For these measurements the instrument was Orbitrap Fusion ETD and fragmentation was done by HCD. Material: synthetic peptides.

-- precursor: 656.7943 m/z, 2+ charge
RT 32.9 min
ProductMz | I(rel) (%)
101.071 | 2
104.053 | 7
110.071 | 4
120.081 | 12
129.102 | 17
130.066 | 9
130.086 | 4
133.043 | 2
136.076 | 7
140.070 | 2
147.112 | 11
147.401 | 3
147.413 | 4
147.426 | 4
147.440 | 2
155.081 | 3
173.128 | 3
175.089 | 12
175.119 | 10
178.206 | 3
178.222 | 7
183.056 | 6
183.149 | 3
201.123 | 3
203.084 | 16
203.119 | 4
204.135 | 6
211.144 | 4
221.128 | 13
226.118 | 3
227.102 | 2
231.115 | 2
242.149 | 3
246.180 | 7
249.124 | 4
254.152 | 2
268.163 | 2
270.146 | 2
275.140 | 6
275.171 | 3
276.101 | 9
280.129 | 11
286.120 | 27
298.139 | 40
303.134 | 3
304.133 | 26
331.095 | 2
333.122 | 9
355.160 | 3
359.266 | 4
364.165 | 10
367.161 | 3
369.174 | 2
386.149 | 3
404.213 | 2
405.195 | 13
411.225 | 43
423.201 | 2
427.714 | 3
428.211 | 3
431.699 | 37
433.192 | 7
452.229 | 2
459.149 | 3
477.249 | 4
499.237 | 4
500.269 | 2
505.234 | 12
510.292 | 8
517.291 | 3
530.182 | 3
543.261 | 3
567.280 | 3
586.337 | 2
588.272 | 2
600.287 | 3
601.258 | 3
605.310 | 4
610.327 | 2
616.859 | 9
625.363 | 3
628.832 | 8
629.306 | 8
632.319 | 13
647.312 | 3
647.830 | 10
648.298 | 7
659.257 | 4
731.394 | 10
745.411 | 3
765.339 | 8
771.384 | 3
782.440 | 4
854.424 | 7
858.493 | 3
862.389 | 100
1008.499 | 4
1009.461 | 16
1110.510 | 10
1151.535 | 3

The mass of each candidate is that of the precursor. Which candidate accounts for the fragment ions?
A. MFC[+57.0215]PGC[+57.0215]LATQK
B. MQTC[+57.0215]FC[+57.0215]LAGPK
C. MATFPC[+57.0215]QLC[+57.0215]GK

The answer is C.

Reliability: very high, 99%
Fragment matches: 101.071 [imm(Q)] | 104.053 [imm(M)] | 120.081 [imm(F)] | 129.102 [y1-18] | 130.086 [y1-17] | 133.043 [imm(C(cam))] | 147.112 [y1] | 175.089 [a2] | 203.084 [b2] | 204.135 [y2] | 221.128 [TF-28 internal] | 231.115 [TF-18 internal] | 242.149 [QL internal] | 249.124 [TF internal] | 286.120 [b3-18] | 304.133 [b3] | 364.165 [y3] | 386.149 [PC[+57.0215]Q internal] | 431.699 [y7^2+] | 433.192 [b4-18] | 477.249 [y4] | 499.237 [PC[+57.0215]QL internal] | 505.234 [y8^2+] | 605.310 [y5] | 659.257 [PC[+57.0215]QLC[+57.0215] internal] | 765.339 [y6] | 862.389 [y7] | 1009.461 [y8] | 1110.510 [y9]